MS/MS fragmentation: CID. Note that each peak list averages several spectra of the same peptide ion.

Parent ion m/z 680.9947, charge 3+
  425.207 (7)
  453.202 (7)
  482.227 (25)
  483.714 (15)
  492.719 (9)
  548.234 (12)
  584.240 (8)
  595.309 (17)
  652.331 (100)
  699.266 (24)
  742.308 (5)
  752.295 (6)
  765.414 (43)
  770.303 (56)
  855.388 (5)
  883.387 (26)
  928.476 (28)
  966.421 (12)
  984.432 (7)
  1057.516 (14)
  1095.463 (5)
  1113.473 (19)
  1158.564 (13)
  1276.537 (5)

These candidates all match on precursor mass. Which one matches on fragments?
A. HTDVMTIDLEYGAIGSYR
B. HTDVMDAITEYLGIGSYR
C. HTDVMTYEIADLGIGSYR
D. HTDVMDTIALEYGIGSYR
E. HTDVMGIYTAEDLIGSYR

HTDVMDAITEYLGIGSYR, labeled B. Ion types: b and y; matched: 5 for A, 17 for B, 8 for C, 10 for D and 5 for E.

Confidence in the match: 0.99
Assigned peaks: y3 (425.207) | b4 (453.202) | y4 (482.227) | b9-H2O++ (483.714) | b9++ (492.719) | b10-H2O++ (548.234) | b5 (584.240) | y5 (595.309) | y6 (652.331) | b6 (699.266) | a7 (742.308) | b7-H2O (752.295) | y7 (765.414) | b7 (770.303) | a8 (855.388) | b8 (883.387) | y8 (928.476) | b9-H2O (966.421) | b9 (984.432) | y9 (1057.516) | b10-H2O (1095.463) | b10 (1113.473) | y10 (1158.564) | b11 (1276.537)